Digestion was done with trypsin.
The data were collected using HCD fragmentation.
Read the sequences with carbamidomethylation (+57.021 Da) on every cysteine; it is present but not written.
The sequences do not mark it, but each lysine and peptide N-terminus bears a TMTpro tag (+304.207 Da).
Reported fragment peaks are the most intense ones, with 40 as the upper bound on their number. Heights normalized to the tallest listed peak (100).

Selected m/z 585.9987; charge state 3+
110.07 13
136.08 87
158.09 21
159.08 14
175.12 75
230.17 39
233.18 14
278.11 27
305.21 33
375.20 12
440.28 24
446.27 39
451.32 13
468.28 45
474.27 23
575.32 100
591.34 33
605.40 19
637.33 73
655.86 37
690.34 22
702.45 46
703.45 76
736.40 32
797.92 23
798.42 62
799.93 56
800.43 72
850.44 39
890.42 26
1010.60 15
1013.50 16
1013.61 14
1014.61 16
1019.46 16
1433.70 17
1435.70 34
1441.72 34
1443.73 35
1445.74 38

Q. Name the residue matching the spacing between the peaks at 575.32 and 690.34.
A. A residue mass of 115.03, that of aspartate (D), matches the observed gap of 115.02.

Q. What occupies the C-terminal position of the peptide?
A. Arginine, i.e. R.

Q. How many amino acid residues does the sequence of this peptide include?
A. Its length is 10 residues.

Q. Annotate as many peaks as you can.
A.
575.32 → y5
175.12 → y1
446.27 → y4
655.86 → b6++
591.34 → b5++
305.21 → whole tag
890.42 → y8
690.34 → y6
158.09 → y1-NH3
1019.46 → y9

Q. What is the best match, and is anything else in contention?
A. KEAEDELSAR [near certain, 99%]

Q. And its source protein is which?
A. Lon protease homolog, mitochondrial (LONP1, P36776, Homo sapiens), residues 244 to 253.

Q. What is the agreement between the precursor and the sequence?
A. The calculated m/z is 585.9959, so the error is +4.7 ppm.